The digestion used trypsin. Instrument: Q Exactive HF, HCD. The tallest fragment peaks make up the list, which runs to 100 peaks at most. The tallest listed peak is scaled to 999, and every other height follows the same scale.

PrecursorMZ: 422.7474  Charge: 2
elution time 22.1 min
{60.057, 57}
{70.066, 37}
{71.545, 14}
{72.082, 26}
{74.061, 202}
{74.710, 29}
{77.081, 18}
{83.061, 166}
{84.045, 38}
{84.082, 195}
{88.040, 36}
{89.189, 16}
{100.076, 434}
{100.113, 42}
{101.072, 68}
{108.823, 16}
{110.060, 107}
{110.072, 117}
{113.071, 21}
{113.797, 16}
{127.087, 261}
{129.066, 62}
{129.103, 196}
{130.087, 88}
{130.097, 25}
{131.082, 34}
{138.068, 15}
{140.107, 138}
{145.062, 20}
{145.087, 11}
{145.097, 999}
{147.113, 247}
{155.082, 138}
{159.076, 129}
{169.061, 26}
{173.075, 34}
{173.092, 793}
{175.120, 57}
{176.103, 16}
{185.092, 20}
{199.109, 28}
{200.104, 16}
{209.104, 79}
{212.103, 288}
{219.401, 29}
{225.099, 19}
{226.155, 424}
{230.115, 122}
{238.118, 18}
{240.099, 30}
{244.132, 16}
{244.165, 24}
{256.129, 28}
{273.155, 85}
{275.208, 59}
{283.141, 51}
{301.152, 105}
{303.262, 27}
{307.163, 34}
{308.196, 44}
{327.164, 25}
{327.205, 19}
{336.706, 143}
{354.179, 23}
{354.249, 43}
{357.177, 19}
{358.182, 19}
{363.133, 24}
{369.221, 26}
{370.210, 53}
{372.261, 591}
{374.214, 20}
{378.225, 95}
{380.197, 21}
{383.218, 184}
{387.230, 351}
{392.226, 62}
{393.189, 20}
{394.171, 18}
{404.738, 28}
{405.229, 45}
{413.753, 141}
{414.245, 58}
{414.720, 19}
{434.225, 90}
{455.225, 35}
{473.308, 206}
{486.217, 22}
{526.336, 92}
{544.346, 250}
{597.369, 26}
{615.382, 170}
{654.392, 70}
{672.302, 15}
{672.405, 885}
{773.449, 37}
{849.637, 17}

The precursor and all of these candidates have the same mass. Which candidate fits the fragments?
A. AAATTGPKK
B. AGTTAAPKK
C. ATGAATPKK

ATGAATPKK, listed as C.

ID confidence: 99%
Ion assignments: 145.097 = a2+; 672.405 = y7+; 173.092 = b2+; 372.261 = y3+; 226.155 = internal PK; 387.230 = y8++; 212.103 = b3-H2O+; 544.346 = y5+; 147.113 = y1+; 473.308 = y4+; 74.061 = imm(T); 129.103 = y1-H2O+; 84.082 = imm(K-NH3); 615.382 = y6+; 336.706 = y7++; 155.082 = b2-H2O+; 159.076 = internal TG; 230.115 = b3+; 301.152 = b4+; 378.225 = y8-H2O++; 526.336 = y5-H2O+; 130.087 = y1-NH3+; 273.155 = a4+; 654.392 = y7-H2O+; 101.072 = internal GA-CO; 129.066 = internal GA; 275.208 = y2+; 283.141 = b4-H2O+; 308.196 = y6++; 354.249 = y3-H2O+; 773.449 = y8+; 70.066 = imm(P); 455.225 = b6-H2O+; 131.082 = internal TG-CO; 199.109 = internal TP; 597.369 = y6-H2O+; 354.179 = b5-H2O+; 327.205 = internal TPK; 244.132 = internal AAT; 200.104 = internal GAA